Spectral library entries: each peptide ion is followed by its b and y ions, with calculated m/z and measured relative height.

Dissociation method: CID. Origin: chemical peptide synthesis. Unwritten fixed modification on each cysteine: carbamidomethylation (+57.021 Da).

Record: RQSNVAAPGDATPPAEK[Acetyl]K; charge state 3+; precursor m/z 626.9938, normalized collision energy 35
317.218	40 (y2)
328.677	20 (b6++)
356.205	280 (y6++)
364.196	50 (b7++)
406.729	50 (y7++)
441.233	10 (b9++)
442.248	50 (y8++)
446.261	20 (y3)
498.746	40 (b10++)
534.265	230 (b11++)
576.798	350 (y11++)
585.310	1000 (b5)
612.317	60 (y12++)
614.351	50 (y5)
656.347	80 (b6)
711.404	600 (y6)
717.360	20 (b15++)
727.385	520 (b7)
781.882	50 (b16++)
812.451	120 (y7)
866.934	90 (b17++)
883.488	20 (y8)
996.486	20 (b10)
998.515	10 (y9)
1067.523	20 (b11)
1152.589	30 (y11)
1168.571	90 (b12)

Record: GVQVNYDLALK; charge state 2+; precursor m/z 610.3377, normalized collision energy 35
260.197	70 (y2)
285.156	330 (b3)
331.234	80 (y3)
384.224	180 (b4)
418.729	10 (y7++)
444.318	60 (y4)
498.267	80 (b5)
532.293	1000 (y9++)
559.345	160 (y5)
581.827	20 (y10++)
661.330	60 (b6)
722.408	250 (y6)
776.357	50 (b7)
836.451	600 (y7)
889.441	90 (b8)
935.520	600 (y8)
960.479	80 (b9)
1063.578	100 (y9)
1073.563	140 (b10)

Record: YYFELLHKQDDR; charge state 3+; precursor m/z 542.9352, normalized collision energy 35
290.146	50 (y2)
327.134	60 (b2)
399.696	20 (y6++)
456.238	10 (y7++)
512.780	30 (y8++)
533.231	20 (y4)
577.302	70 (y9++)
650.836	1000 (y10++)
661.326	10 (y5)
669.330	70 (b10++)
726.843	20 (b11++)
732.367	140 (y11++)

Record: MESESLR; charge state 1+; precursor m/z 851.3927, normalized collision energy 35
261.090	20 (b2)
288.203	10 (y2)
348.122	30 (b3)
375.235	270 (y3)
477.165	30 (b4)
504.278	20 (y4)
564.197	20 (b5)
591.310	1000 (y5)
677.281	40 (b6)
720.352	10 (y6)

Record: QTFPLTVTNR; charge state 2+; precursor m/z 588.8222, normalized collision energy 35
175.119	62 (y1)
230.114	188 (b2)
289.162	88 (y2)
377.182	162 (b3)
390.210	663 (y3)
400.735	1000 (y7++)
474.235	375 (b4)
489.278	400 (y4)
524.793	62 (y9++)

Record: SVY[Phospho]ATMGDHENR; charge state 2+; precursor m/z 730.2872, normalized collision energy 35
289.162	130 (y2)
418.204	80 (y3)
430.137	320 (b3)
480.204	40 (y8++)
501.174	150 (b4)
515.722	50 (y9++)
521.689	30 (b9++)
555.263	830 (y4)
586.210	10 (b10++)
602.222	130 (b5)
637.237	1000 (y10++)
643.231	30 (b11++)
670.290	120 (y5)
686.771	150 (y11++)
790.284	20 (b7)
858.352	360 (y7)
905.311	70 (b8)
959.400	400 (y8)
1030.437	270 (y9)
1042.370	80 (b9)
1171.413	190 (b10)
1273.467	70 (y10)
1285.455	70 (b11)

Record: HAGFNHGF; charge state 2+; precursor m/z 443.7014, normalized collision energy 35
166.086	110 (y1)
207.100	20 (b4++)
209.103	300 (b2)
223.108	90 (y2)
237.608	30 (y4++)
266.125	90 (b3)
311.143	30 (y5++)
332.651	510 (b6++)
339.653	50 (y6++)
360.167	110 (y3)
361.162	1000 (b7++)
375.172	30 (y7++)
413.193	60 (b4)
474.210	30 (y4)
527.236	230 (b5)
621.278	30 (y5)
664.295	160 (b6)
678.299	390 (y6)
721.316	30 (b7)
749.337	220 (y7)

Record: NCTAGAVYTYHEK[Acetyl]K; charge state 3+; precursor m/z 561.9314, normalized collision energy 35
275.081	310 (b2)
317.218	60 (y2)
373.695	10 (y5++)
376.129	30 (b3)
424.219	20 (y6++)
446.261	20 (y3)
447.166	30 (b4)
504.187	10 (b5)
505.751	130 (y7++)
555.285	30 (y8++)
575.224	20 (b6)
583.320	30 (y4)
590.803	50 (y9++)
619.767	540 (b11++)
654.833	720 (y11++)
674.293	20 (b7)
684.288	30 (b12++)
705.357	1000 (y12++)
746.383	20 (y5)
769.341	20 (b13++)
785.372	80 (y13++)
847.431	20 (y6)
1010.494	20 (y7)

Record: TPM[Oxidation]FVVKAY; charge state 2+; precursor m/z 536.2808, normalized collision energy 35
182.081	370 (y1)
199.108	90 (b2)
240.644	10 (y4++)
253.118	360 (y2)
290.179	20 (y5++)
346.143	40 (b3)
363.713	40 (y6++)
381.213	450 (y3)
410.225	50 (b7++)
437.231	1000 (y7++)
445.744	570 (b8++)
480.282	430 (y4)
485.757	770 (y8++)
493.212	210 (b4)
579.350	320 (y5)
592.280	270 (b5)
691.348	440 (b6)
726.419	330 (y6)
819.443	230 (b7)
873.454	280 (y7)
890.480	280 (b8)
970.507	10 (y8)

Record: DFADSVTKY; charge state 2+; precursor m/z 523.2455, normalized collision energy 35
182.081	450 (y1)
263.103	370 (b2)
310.176	140 (y2)
334.140	170 (b3)
356.679	20 (y6++)
392.198	30 (y7++)
411.224	200 (y3)
432.709	310 (b8++)
449.167	140 (b4)
465.732	250 (y8++)
510.292	170 (y4)
536.199	70 (b5)
597.324	160 (y5)
635.267	260 (b6)
712.351	340 (y6)
736.315	330 (b7)
783.388	720 (y7)
864.410	1000 (b8)

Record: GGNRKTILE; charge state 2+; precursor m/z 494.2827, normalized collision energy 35
148.060	30 (y1)
261.145	210 (y2)
307.672	30 (b6++)
364.214	200 (b7++)
374.229	10 (y3)
380.240	10 (y6++)
385.194	80 (b4)
420.756	1000 (b8++)
437.261	40 (y7++)
465.772	60 (y8++)
475.276	40 (y4)
513.289	120 (b5)
603.371	30 (y5)
614.337	110 (b6)
727.421	430 (b7)
840.505	60 (b8)

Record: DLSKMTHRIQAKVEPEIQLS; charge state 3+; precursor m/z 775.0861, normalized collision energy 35
485.250	34 (b8++)
605.822	69 (b10++)
621.340	69 (y11++)
641.340	34 (b11++)
686.372	103 (y6)
705.388	103 (b12++)
754.922	172 (b13++)
755.933	241 (y13++)
819.443	483 (b14++)
824.462	34 (y14++)
867.970	69 (b15++)
874.986	241 (y15++)
914.483	34 (y8)
932.491	310 (b16++)
940.507	172 (y16++)
989.033	896 (b17++)
1048.070	34 (y18++)
1053.062	1000 (b18++)

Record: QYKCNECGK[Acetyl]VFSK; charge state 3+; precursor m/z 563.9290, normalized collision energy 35
234.145	160 (y2)
290.631	30 (b4++)
292.129	30 (b2)
325.697	30 (y5++)
354.208	90 (y6++)
381.213	430 (y3)
412.174	370 (b6++)
420.224	20 (b3)
434.223	510 (y7++)
480.282	390 (y4)
492.189	120 (b7++)
498.745	150 (y8++)
520.700	20 (b8++)
555.766	600 (y9++)
580.255	20 (b4)
605.753	40 (b9++)
635.781	50 (y10++)
650.387	150 (y5)
655.287	50 (b10++)
694.298	30 (b5)
699.829	260 (y11++)
707.409	1000 (y6)
728.821	70 (b11++)
772.337	90 (b12++)
781.361	100 (y12++)
823.340	70 (b6)
867.439	580 (y7)
996.482	20 (y8)
1040.392	100 (b8)